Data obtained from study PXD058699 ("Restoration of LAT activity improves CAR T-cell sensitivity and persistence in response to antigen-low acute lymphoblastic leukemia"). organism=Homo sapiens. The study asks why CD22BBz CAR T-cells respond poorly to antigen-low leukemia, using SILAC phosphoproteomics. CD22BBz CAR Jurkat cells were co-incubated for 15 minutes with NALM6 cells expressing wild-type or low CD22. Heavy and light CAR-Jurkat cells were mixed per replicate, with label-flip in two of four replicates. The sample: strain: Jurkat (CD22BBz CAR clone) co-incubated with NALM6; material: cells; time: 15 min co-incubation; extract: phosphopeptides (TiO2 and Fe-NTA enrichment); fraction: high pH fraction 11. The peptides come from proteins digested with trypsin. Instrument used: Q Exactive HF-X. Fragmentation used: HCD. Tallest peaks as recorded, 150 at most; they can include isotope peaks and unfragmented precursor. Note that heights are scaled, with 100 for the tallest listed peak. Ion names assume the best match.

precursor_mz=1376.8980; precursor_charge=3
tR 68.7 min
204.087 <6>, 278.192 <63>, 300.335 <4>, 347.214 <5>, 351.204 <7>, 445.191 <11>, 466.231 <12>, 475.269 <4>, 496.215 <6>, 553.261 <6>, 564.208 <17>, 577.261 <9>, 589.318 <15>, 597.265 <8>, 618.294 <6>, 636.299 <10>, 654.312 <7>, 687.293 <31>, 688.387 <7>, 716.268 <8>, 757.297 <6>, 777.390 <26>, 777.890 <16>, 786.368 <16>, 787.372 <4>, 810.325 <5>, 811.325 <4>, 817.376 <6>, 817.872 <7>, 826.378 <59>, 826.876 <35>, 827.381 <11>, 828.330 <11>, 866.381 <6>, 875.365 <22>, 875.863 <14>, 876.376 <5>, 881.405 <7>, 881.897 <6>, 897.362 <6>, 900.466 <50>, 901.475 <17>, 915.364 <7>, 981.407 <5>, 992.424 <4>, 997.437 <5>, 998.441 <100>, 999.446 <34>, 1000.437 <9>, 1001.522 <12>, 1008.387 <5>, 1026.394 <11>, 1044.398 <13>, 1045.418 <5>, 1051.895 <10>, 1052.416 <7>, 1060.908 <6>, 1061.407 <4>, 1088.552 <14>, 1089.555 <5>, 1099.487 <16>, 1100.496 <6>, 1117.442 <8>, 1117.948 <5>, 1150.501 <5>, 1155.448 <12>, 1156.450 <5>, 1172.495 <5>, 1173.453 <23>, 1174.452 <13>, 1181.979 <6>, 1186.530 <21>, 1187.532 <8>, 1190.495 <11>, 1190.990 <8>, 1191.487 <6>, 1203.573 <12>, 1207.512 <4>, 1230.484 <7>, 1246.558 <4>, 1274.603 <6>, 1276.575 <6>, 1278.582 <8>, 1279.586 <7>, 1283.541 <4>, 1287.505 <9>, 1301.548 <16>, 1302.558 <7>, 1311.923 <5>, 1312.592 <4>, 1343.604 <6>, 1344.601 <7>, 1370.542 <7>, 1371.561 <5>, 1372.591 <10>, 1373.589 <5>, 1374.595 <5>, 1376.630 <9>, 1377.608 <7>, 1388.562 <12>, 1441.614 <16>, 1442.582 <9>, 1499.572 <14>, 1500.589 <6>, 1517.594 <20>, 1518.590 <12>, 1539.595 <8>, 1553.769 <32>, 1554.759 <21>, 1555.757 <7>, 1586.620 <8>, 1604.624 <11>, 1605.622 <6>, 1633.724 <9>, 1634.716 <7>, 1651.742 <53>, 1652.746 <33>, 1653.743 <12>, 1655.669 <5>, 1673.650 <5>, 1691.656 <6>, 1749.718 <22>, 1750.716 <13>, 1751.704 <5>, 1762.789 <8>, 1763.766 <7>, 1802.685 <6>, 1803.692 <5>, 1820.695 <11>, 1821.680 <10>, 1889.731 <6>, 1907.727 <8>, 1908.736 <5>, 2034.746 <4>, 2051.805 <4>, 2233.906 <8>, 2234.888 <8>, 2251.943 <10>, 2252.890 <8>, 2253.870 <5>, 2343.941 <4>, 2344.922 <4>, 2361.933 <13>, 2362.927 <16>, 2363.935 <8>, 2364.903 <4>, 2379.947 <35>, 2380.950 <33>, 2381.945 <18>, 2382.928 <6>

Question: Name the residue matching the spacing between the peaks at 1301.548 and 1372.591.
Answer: Gap: 71.043 | Match: alanine (A) | Residue mass: 71.037

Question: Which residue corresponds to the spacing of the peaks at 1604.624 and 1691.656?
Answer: Peak-to-peak difference 87.032; matches serine (S), residue mass 87.032.

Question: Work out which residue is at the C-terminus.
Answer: Arginine (R)

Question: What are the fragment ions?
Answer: {"278.192": "y2+ +PR[+6.0201]", "445.191": "y3+ +S[+79.9663]", "687.293": "y5+ +NQ", "786.368": "y6+ +V", "998.441": "y8+ +PD", "1099.487": "y9+ +T", "1186.530": "y10+ +S", "1301.548": "y11+ +D", "1372.591": "y12+ +A", "1539.595": "y13+ +S[+79.9663]", "1749.718": "y15+ +PL", "875.365": "y15++", "496.215": "b5+", "597.265": "b6+ +T", "757.297": "b7+ +C[+57.0215]", "828.330": "b8+ +A", "915.364": "b9+ +S", "1044.398": "b10+ +E", "1173.453": "b11+ +E", "1230.484": "b12+ +G", "1287.505": "b13+ +G", "1388.562": "b14+ +T", "1517.594": "b15+ +E", "1604.624": "b16+ +S", "1691.656": "b17+ +S", "1820.695": "b18+ +E", "1907.727": "b19+ +S", "2051.805": "b21+ +GS", "1026.394": "b21++", "2379.947": "b24+ +SLQ", "1190.495": "b24++", "347.214": "y3-H3PO4+", "475.269": "y4-H3PO4+", "589.318": "y5-H3PO4+", "688.387": "y6-H3PO4+", "900.466": "y8-H3PO4+", "981.407": "y8-NH3+", "1001.522": "y9-H3PO4+", "1088.552": "y10-H3PO4+", "1203.573": "y11-H3PO4+", "1283.541": "y11-H2O+", "1274.603": "y12-H3PO4+", "1441.614": "y13-H3PO4+", "1651.742": "y15-H3PO4+", "826.378": "y15-H3PO4++", "204.087": "b4-H2O++", "810.325": "b8-H2O+", "897.362": "b9-H2O+", "1155.448": "b11-H2O+", "1370.542": "b14-H2O+", "1499.572": "b15-H2O+", "1586.620": "b16-H2O+", "1673.650": "b17-H2O+", "1802.685": "b18-H2O+", "1889.731": "b19-H2O+", "1060.908": "b22-H2O++", "2233.906": "b23-H2O+", "1117.442": "b23-H2O++", "2361.933": "b24-H2O+", "1181.979": "b24-NH3++", "564.208": "int. PLS[+79.9663]AD", "787.372": "y6+ 13C", "811.325": "b8-H2O+ 13C", "826.876": "y15-H3PO4++ 13C", "827.381": "y15-H3PO4++ 13C2", "875.863": "y15++ 13C", "901.475": "y8-H3PO4+ 13C", "999.446": "y8+ 13C", "1061.407": "b22-H2O++ 13C", "1089.555": "y10-H3PO4+ 13C", "1100.496": "y9+ 13C", "1117.948": "b23-H2O++ 13C", "1156.450": "b11-H2O+ 13C", "1174.452": "b11+ 13C", "1187.532": "y10+ 13C", "1190.990": "b24++ 13C", "1191.487": "b24++ 13C2", "1302.558": "y11+ 13C", "1373.589": "y12+ 13C", "1374.595": "y12+ 13C2", "1518.590": "b15+ 13C", "1605.622": "b16+ 13C", "1652.746": "y15-H3PO4+ 13C", "1653.743": "y15-H3PO4+ 13C2", "1750.716": "y15+ 13C", "1803.692": "b18-H2O+ 13C", "1908.736": "b19+ 13C", "2362.927": "b24-H2O+ 13C", "2363.935": "b24-H2O+ 13C2", "2380.950": "b24+ 13C", "2381.945": "b24+ 13C2", "2382.928": "b24+ 13C3"}

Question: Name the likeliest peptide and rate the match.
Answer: EGTHATC[+57.0215]ASEEGGTESSESGSSLQPLS[+79.9663]ADSTPDVNQS[+79.9663]PR[+6.0201]
How sure: 0.99

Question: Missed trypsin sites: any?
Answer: No.

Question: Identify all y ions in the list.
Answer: y2, y3, y5, y6, y8, y9, y10, y11, y12, y13 and y15.